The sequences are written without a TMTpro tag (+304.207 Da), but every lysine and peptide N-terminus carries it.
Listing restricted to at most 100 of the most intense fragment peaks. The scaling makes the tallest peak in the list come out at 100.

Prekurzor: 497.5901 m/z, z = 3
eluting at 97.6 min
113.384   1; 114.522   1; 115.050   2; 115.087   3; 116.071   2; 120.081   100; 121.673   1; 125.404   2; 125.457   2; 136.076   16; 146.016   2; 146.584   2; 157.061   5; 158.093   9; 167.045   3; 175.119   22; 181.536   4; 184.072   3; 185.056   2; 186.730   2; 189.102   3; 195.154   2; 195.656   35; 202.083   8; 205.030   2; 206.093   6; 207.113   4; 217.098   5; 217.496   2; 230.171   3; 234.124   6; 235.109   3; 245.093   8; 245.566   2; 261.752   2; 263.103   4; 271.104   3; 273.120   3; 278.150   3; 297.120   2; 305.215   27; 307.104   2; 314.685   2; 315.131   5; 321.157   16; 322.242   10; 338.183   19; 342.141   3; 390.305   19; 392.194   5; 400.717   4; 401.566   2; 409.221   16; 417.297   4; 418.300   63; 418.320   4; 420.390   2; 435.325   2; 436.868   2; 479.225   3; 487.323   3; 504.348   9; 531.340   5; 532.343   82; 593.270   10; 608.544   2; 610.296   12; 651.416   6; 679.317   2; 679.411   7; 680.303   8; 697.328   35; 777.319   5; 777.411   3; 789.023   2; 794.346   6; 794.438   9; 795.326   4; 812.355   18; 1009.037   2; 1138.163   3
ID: INFDSNSAYR
Chance of being right: 99%
Modifications: only the fixed ones; Calculated mass: 1489.7486 Da; Cleavages seen: 8 of 9; Organism: Mus musculus
Ion assignments:
- y1, 175.119
- y2, 338.183
- y3, 409.221
- y5, 610.296
- y6, 697.328
- y7, 812.355
- b1, 418.300
- b2, 532.343
- b3, 679.411
- b4, 794.438
- y1-NH3, 158.093
- y2-NH3, 321.157
- y3-NH3, 392.194
- y4-NH3, 479.225
- y5-NH3, 593.270
- y6-H2O, 679.317
- y6-NH3, 680.303
- y7-H2O, 794.346
- y7-NH3, 795.326
- b4-NH3, 777.411
- a1, 390.305
- a2, 504.348
- a3, 651.416
- int SN-H2O, 184.072
- int SN, 202.083
- int AY-CO, 207.113
- int AY, 235.109
- int FD, 263.103
- int NSA, 273.120
- imm F, 120.081
- imm Y, 136.076
- tag ion, 305.215

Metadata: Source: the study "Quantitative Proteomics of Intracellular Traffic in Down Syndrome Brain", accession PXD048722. Material from Mus musculus was analysed. Sample conditions: strain: Ts65Dn x B6C3F1 offspring; material: cerebral cortex synaptic fraction; extract: Triton-insoluble synaptic fraction. Protein cleavage by trypsin. Spectra were acquired on Orbitrap Fusion.